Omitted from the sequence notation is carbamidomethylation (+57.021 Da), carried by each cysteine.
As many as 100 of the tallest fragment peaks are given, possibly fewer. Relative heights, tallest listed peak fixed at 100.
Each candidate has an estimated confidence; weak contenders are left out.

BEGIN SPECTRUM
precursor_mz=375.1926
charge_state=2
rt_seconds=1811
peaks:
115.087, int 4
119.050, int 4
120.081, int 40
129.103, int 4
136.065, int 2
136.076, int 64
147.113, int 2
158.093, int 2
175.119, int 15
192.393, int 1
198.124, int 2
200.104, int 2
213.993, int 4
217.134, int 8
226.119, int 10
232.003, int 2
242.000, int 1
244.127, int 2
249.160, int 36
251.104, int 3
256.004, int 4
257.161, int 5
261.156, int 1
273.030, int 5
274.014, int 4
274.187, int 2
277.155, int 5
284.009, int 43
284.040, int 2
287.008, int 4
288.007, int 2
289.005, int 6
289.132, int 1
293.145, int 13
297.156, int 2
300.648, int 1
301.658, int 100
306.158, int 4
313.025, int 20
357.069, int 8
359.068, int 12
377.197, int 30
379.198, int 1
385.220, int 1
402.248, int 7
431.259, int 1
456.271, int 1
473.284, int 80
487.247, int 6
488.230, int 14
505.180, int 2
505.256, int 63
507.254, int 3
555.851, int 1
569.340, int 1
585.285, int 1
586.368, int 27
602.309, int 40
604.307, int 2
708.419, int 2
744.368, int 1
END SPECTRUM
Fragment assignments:
175.119,y1
306.158,y2
377.197,y3
505.256,y4
602.309,y5
301.658,y5^2+
158.093,y1-NH3
289.132,y2-NH3
487.247,y4-H2O
488.230,y4-NH3
585.285,y5-NH3
293.145,y5-NH3^2+
217.134,a2
198.124,internal PQ-CO
200.104,internal QA
226.119,internal PQ
297.156,internal PQA
120.081,imm. F
First choice: FPQAMR (confidence 99%)
Calculated monoisotopic mass: 748.3690 Da
Mass error: +2.2 ppm
Explained intensity: 48%
Protein match: Large ribosomal subunit protein mL46 (MRPL46, Q9H2W6)
Precursor neutral mass: 748.371 Da
Residues the ladder does not order: none

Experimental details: Material from Homo sapiens was analysed. Protease for the digest: trypsin. Precursor fragmentation: HCD.